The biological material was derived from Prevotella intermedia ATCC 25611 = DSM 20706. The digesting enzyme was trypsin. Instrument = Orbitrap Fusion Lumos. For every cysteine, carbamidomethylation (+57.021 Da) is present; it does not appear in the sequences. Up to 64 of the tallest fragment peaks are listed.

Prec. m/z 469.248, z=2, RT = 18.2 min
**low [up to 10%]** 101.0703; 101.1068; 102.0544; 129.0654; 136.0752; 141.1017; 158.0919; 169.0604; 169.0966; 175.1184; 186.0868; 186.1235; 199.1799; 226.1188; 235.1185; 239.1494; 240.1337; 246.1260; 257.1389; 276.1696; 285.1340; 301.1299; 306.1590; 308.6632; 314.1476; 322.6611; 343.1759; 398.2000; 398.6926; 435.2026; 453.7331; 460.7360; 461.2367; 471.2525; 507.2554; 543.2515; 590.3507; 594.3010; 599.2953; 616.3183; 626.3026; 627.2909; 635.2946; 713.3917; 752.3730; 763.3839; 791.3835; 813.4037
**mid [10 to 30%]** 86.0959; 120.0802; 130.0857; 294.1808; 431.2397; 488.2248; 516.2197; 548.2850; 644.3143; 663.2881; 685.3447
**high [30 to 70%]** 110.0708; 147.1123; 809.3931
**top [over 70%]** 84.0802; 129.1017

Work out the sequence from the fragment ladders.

The precursor is at m/z 469.248, its charge is 2+, and its neutral mass is 936.481 Da.

y series, read from the C-terminus, starting from water plus a proton (19.018):
y1 147.1123: +128.0945 = K
y2 294.1808: +147.0685 = F
y3 431.2397: +137.0589 = H
y4 594.3010: +163.0613 = Y
y6 752.3730: +158.0720 = perhaps A + S, or G + T (order unknown)
y7 809.3931: +57.0201 = G
The gap from the last y ion to the whole peptide (MH+) is 128.10, which corresponds to K

b series, read from the N-terminus, starting from a proton (1.007):
b2 186.1235: +185.1162 = perhaps G + K (order unknown)
b? 507.2554: +321.1319 = unidentified residues
b? 644.3143: +137.0589 = H
b? 791.3835: +147.0692 = F
Between the last b ion and the whole peptide (MH+ - H2O): 128.09 = K

What the steps support is KG<gap 158.0720>YHFK; they leave the rest open.

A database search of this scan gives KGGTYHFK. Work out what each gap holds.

158.0720 Da is GT, whose residues add up to 158.069.
Peptide mass: 936.482 Da (calculated).

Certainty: 99%
Peak assignments:
immonium K-NH3: 84.08
y1-H2O: 129.10
immonium H: 110.07
y7: 809.39
y1: 147.11
immonium F: 120.08
y2: 294.18
y1-NH3: 130.09
b6: 644.31
y3: 431.24
precursor-NH3^2 iso1: 461.24
a1: 101.11
precursor-NH3^2: 460.74
a6: 616.32
b7: 791.38
b6-NH3^2: 314.15
immonium Y: 136.08
b6^2: 322.66
b2-NH3: 169.10
y6: 752.37
b5: 507.26
y2-H2O: 276.17
b6-NH3: 627.29
b2: 186.12
a7: 763.38
b6-H2O: 626.30
b3-NH3: 226.12
y4: 594.30